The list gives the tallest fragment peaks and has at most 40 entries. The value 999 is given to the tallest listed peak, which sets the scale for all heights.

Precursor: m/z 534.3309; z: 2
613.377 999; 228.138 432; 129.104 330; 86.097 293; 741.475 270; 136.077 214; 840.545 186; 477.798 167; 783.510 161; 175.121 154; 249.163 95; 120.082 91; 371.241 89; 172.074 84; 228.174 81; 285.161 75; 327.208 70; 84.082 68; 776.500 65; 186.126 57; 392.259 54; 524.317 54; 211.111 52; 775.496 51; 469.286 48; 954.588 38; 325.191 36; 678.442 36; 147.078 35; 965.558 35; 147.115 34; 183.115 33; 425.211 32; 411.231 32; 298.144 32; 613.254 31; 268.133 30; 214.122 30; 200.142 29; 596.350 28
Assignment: INVKPLIDR
ID confidence: firm
PTMs: none
Molecular formula: C48H86N14O13
Calculated monoisotopic mass: 1066.6499 Da
Backbone bonds with an ion: 5 of 8
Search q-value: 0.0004
Precursor neutral mass: 1066.647 Da
Annotation: immonium K-NH3 at 84.082; immonium L/I at 86.097; y1 at 175.121; internal NV-CO at 186.126; a2 at 200.142; b2-NH3 at 211.111; internal NV at 214.122; b2 at 228.138; internal VK at 228.174; b3 at 327.208; y6^2 at 371.241; y8-NH3^2 at 469.286; y8^2 at 477.798; y5-NH3 at 596.350; y5 at 613.377; y6 at 741.475; y7 at 840.545; y8 at 954.588

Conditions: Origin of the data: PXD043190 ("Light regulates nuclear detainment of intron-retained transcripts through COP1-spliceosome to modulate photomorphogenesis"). Organism(s): Arabidopsis thaliana. Conditions of this sample: genotype: DCS2 overexpression (YFP tag); treatment: immunoprecipitation bait DCS2 (YFP tag). The sample was digested using trypsin. The spectra come from Orbitrap Fusion, and fragmentation was by HCD.